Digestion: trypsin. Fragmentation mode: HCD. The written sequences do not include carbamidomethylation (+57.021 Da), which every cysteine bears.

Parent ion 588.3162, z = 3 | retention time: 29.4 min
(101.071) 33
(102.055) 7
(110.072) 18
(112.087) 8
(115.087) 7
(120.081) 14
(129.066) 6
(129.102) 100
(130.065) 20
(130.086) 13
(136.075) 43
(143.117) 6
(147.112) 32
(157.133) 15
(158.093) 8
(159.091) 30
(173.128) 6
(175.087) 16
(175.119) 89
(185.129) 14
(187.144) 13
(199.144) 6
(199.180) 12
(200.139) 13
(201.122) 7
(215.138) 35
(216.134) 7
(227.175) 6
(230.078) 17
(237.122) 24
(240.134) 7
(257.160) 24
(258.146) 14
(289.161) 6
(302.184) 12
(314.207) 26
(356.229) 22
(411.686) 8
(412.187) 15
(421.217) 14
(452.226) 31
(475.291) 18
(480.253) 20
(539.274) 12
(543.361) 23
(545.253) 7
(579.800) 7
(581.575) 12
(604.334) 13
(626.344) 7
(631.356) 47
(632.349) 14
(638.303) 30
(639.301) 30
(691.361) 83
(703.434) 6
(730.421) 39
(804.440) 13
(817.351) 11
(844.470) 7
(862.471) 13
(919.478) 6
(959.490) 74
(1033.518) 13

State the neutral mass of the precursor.
1761.927 Da; that is (m/z − 1.00728) times 3.

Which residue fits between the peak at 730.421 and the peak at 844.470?
For a gap of 114.049, the match is asparagine (N), with residue mass 114.043.

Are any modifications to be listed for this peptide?
Modifications to report: none.

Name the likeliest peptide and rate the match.
TYRPLVNDISEAKEK
Estimated confidence: high

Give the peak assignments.
y1-H2O 129.102, y6 691.361, b8 959.490, b5 631.356, immonium Y 136.075, b6 730.421, y1 147.112, a2 237.122, b8^2+ 480.253, y4 475.291, b3 421.217, y2-H2O 258.146, y9 1033.518, y7 804.440, y1-NH3 130.086, y5 604.334, immonium R-NH3 112.087, immonium E 102.055, b7 844.470, y8 919.478

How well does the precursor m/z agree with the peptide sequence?
m/z (calc) = 588.3160; error = +0.4 ppm.

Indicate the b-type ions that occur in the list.
b3, b5, b6, b7 and b8.

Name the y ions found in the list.
y1, y4, y5, y6, y7, y8 and y9.